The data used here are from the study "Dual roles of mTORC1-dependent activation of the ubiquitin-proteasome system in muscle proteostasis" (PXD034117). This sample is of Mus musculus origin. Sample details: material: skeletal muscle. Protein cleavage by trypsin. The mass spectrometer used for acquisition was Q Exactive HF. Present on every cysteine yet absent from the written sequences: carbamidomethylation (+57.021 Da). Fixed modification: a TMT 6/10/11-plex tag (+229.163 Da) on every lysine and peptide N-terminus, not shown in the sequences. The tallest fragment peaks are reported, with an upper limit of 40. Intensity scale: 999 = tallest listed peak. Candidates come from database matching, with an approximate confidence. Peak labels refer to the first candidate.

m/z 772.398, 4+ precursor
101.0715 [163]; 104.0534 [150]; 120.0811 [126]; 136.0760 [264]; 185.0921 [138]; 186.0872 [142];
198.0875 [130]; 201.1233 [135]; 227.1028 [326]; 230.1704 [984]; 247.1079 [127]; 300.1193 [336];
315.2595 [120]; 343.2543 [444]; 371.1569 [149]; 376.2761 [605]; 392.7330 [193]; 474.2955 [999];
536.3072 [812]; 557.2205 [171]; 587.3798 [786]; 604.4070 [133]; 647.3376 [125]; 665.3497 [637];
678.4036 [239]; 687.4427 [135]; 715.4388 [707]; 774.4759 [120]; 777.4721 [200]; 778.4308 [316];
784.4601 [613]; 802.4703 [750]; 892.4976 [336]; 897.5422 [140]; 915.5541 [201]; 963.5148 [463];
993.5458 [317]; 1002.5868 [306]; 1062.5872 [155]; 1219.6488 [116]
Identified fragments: y1 +K = 376.2761; y2 +C = 536.3072; y3 +E = 665.3497; y4 +L = 778.4308; y6 +GQ = 963.5148; y7 +V = 1062.5872; b1 +L = 343.2543; b2 +M = 474.2955; b3 +L = 587.3798; b4 +Q = 715.4388; b5 +S = 802.4703; b6 +I = 915.5541; b7 +S = 1002.5868; y3-H2O = 647.3376; b5-H2O = 784.4601; b6-H2O = 897.5422; a1 = 315.2595; a4 = 687.4427; a5 = 774.4759; internal SP = 185.0921; internal GQ = 186.0872; internal SI = 201.1233; internal PSD = 300.1193; internal PSDA = 371.1569; internal PSDAGE = 557.2205; immonium Q = 101.0715; immonium M = 104.0534; immonium Y = 136.0760; tag ion = 230.1704
Best match: LMLQSISPSDAGEYTAMVGQLECK
Conf.: 99%
PTMs: only the fixed ones | Formula: C127[13C]8H222N30[15N]2O43S3 | Theoretical neutral mass: 3085.5540 Da | Protein match: Titin (Ttn, A2ASS6) | Neutral mass: 3085.563 Da